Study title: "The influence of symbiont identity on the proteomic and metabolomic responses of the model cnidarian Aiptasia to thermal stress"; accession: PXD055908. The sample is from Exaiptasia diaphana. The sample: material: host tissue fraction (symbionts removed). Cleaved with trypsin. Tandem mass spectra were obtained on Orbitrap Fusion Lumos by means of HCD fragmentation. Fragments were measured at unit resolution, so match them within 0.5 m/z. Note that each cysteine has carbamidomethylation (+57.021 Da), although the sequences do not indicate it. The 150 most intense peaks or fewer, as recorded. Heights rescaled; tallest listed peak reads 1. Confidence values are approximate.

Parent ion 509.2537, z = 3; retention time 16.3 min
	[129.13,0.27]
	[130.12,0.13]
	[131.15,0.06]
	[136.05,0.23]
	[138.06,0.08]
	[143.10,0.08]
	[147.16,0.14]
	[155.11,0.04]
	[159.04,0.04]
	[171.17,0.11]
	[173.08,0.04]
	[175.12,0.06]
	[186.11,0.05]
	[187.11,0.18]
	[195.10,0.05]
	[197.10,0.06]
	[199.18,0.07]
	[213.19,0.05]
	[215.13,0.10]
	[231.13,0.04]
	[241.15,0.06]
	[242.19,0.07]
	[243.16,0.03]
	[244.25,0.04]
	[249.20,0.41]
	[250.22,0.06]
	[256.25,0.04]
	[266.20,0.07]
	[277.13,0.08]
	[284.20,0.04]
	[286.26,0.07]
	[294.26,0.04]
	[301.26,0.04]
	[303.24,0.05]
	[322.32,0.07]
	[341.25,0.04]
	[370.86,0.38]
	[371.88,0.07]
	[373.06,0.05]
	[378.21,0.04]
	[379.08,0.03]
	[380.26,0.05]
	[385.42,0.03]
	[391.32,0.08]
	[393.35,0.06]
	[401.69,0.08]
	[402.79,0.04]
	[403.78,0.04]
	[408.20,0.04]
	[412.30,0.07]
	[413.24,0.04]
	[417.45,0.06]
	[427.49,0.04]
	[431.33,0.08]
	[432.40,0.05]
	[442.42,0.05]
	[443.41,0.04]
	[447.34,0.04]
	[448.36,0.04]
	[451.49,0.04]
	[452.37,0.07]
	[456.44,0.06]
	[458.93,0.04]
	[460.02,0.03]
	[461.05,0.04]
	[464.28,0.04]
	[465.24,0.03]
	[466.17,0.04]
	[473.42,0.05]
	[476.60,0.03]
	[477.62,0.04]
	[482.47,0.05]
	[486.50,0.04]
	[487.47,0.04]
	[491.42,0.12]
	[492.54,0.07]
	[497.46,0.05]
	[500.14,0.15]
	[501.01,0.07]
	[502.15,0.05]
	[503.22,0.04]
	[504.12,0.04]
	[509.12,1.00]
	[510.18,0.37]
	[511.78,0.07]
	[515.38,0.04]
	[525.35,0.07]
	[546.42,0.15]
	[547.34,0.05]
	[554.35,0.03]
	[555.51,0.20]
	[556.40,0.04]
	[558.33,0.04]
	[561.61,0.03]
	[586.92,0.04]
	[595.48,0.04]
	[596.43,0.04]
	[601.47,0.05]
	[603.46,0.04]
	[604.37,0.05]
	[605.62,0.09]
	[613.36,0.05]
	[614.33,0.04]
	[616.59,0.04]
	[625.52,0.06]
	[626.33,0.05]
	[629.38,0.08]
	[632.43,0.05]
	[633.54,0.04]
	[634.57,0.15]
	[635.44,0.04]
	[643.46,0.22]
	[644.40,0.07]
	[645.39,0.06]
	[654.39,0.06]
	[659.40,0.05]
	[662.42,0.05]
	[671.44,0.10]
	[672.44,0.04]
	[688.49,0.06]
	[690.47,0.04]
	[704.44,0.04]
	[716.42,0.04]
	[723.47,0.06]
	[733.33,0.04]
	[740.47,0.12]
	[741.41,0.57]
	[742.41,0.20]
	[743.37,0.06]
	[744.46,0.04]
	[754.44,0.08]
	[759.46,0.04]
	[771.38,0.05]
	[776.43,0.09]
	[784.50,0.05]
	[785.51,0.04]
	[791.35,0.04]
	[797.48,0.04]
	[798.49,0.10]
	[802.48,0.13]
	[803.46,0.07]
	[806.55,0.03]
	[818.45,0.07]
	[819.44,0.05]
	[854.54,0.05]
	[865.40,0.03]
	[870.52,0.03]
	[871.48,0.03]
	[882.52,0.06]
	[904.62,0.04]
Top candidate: EEGTSTDFIDKRK
Reliability: fairly confident
Modified residues: none
Elemental formula: C64H104N18O25
Precursor error: -1.8 ppm
Matched intensity: 14%
Protein: Sorting nexin-2 (A0A913Y7U5)
Position in protein: 184-196
Precursor neutral mass: 1524.739 Da
Assignments: y9+++ 370.86; y1-H2O 129.13; y9++ 555.51; y4 546.42; y11++ 634.57; y1 147.16; y3 431.33; y8++ 511.78; b2-H2O 241.15; y4 M+1 547.34; y5 659.40; a2 231.13; y6 806.55